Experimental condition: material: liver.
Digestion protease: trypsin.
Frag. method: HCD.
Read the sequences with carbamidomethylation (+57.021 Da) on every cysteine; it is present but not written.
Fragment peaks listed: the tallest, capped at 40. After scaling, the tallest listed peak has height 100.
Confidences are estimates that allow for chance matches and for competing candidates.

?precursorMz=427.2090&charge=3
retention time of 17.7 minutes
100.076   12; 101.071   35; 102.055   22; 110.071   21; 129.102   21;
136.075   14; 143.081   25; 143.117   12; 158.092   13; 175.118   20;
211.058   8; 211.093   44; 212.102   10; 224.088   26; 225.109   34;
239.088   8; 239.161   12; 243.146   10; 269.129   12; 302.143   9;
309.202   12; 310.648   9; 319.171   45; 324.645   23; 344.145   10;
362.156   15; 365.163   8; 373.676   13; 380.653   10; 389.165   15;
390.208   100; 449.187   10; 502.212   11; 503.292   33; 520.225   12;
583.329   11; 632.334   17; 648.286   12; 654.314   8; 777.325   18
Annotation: 175.118 (y1 +R); 319.171 (y3 +GS); 390.208 (y4 +A); 503.292 (y5 +L); 632.334 (y6 +E); 362.156 (b3 +SHH); 449.187 (b4 +S); 520.225 (b5 +A); 648.286 (b6 +Q); 324.645 (b6²⁺); 777.325 (b7 +E); 389.165 (b7²⁺); 158.092 (y1-NH3); 302.143 (y3-NH3); 243.146 (y5-H2O²⁺); 344.145 (b3-H2O); 502.212 (b5-H2O); 380.653 (b7-NH3²⁺); 101.071 (imm(Q)); 102.055 (imm(E)); 110.071 (imm(H))
Rank 1: SHHSAQELAGSR
Estimated probability: 0.99
Chemical formula: C51H82N20O19; Calculated monoisotopic mass: 1278.6065 Da; Explained intensity: 61%; Backbone bonds with an ion: 8 of 11; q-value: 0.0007; Observed mass: 1278.605 Da; Cleavage: one end was not made by the enzyme; Order not shown by the fragments: S1-H3, G10-S11